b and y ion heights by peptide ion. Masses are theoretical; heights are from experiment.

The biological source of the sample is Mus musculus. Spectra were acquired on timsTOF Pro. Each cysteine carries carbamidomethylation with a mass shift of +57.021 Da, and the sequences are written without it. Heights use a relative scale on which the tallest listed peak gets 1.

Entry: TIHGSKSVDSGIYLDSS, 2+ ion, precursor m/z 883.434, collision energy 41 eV
* m=352.198;h=0.443 <b3+>
* m=409.219;h=0.357 <b4+>
* m=421.193;h=1.000 <y4+>
* m=584.256;h=0.600 <y5+>
* m=624.346;h=0.286 <b6+>
* m=697.340;h=0.571 <y6+>
* m=711.378;h=0.586 <b7+>
* m=754.362;h=0.757 <y7+>
* m=810.447;h=0.971 <b8+>
* m=841.394;h=0.129 <y8+>
* m=925.474;h=0.714 <b9+>
* m=956.421;h=0.471 <y9+>
* m=1069.527;h=0.143 <b11+>

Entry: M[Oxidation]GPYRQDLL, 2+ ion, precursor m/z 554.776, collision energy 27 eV
* m=360.213;h=0.680 <y3+>
* m=465.180;h=0.147 <b4+>
* m=488.271;h=0.287 <y4+>
* m=621.281;h=0.507 <b5+>
* m=644.373;h=0.620 <y5+>
* m=749.340;h=0.393 <b6+>
* m=807.436;h=0.606 <y6+>
* m=864.367;h=1.000 <b7+>
* m=904.489;h=0.793 <y7+>
* m=961.510;h=0.507 <y8+>
* m=977.451;h=0.993 <b8+>

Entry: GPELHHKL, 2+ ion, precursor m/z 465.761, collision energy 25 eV
* m=397.208;h=0.681 <b4+>
* m=397.256;h=0.504 <y3+>
* m=534.267;h=0.690 <b5+>
* m=534.315;h=1.000 <y4+>
* m=647.399;h=0.921 <y5+>
* m=671.326;h=0.727 <b6+>
* m=776.441;h=0.958 <y6+>
* m=799.421;h=0.227 <b7+>
* m=873.494;h=0.153 <y7+>

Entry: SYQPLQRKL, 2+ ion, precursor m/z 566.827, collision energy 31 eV
* m=379.161;h=0.141 <b3+>
* m=416.298;h=0.073 <y3+>
* m=476.214;h=0.282 <b4+>
* m=544.357;h=0.141 <y4+>
* m=589.298;h=0.175 <b5+>
* m=657.441;h=0.167 <y5+>
* m=754.493;h=1.000 <y6+>
* m=873.458;h=0.079 <b7+>
* m=882.552;h=0.206 <y7+>

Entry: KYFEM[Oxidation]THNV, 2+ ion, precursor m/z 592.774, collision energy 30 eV
* m=369.188;h=0.535 <y3+>
* m=439.234;h=0.503 <b3+>
* m=470.236;h=0.446 <y4+>
* m=568.277;h=0.134 <b4+>
* m=617.271;h=0.376 <y5+>
* m=715.312;h=0.490 <b5+>
* m=746.314;h=0.745 <y6+>
* m=816.360;h=0.369 <b6+>
* m=893.382;h=1.000 <y7+>
* m=953.419;h=0.280 <b7+>
* m=1056.446;h=0.535 <y8+>
* m=1067.462;h=0.255 <b8+>

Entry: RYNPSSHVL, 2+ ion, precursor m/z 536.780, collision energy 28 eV
* m=368.229;h=0.614 <y3+>
* m=434.215;h=0.551 <b3+>
* m=455.261;h=0.504 <y4+>
* m=618.299;h=0.409 <b5+>
* m=639.346;h=0.378 <y6+>
* m=705.331;h=1.000 <b6+>
* m=842.390;h=0.205 <b7+>

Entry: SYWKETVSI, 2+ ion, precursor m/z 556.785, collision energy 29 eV
* m=318.202;h=0.264 <y3+>
* m=419.250;h=0.219 <y4+>
* m=437.182;h=0.703 <b3+>
* m=548.293;h=0.484 <y5+>
* m=565.277;h=0.587 <b4+>
* m=676.388;h=0.374 <y6+>
* m=694.320;h=0.613 <b5+>
* m=795.367;h=0.987 <b6+>
* m=862.467;h=1.000 <y7+>
* m=894.436;h=0.729 <b7+>
* m=981.468;h=0.381 <b8+>

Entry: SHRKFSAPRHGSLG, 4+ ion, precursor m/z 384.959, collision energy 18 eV
* m=328.685;h=0.545 <b5++>
* m=407.720;h=0.636 <b7++>
* m=441.233;h=0.568 <y9++>
* m=509.294;h=0.062 <b4+>
* m=631.337;h=0.335 <b11++>
* m=674.853;h=1.000 <b12++>
* m=723.390;h=0.182 <y7+>
* m=814.432;h=0.449 <b7+>

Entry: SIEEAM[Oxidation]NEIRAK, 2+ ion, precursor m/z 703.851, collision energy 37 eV
* m=330.166;h=1.000 <b3+>
* m=374.251;h=0.284 <y3+>
* m=459.209;h=0.531 <b4+>
* m=487.335;h=1.000 <y4+>
* m=530.246;h=0.444 <b5+>
* m=616.378;h=0.222 <y5+>
* m=677.281;h=0.271 <b6+>
* m=730.421;h=0.617 <y6+>
* m=877.456;h=0.494 <y7+>
* m=920.367;h=0.519 <b8+>
* m=948.493;h=0.271 <y8+>

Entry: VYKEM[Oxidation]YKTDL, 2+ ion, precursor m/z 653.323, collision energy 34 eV
* m=348.177;h=0.460 <y3+>
* m=476.271;h=0.532 <y4+>
* m=520.277;h=0.554 <b4+>
* m=639.335;h=0.396 <y5+>
* m=667.312;h=0.432 <b5+>
* m=786.370;h=0.489 <y6+>
* m=830.375;h=0.388 <b6+>
* m=915.413;h=1.000 <y7+>
* m=958.470;h=0.503 <b7+>
* m=1043.508;h=0.158 <y8+>
* m=1059.518;h=0.065 <b8+>

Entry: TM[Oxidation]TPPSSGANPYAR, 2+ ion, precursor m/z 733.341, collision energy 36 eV
* m=350.138;h=0.873 <b3+>
* m=506.272;h=0.709 <y4+>
* m=620.315;h=0.491 <y5+>
* m=631.276;h=0.255 <b6+>
* m=691.352;h=1.000 <y6+>
* m=718.308;h=0.418 <b7+>
* m=748.374;h=0.100 <y7+>
* m=775.329;h=0.236 <b8+>
* m=835.406;h=0.482 <y8+>
* m=846.366;h=0.109 <b9+>
* m=922.438;h=0.218 <y9+>
* m=960.409;h=0.409 <b10+>
* m=1019.490;h=0.200 <y10+>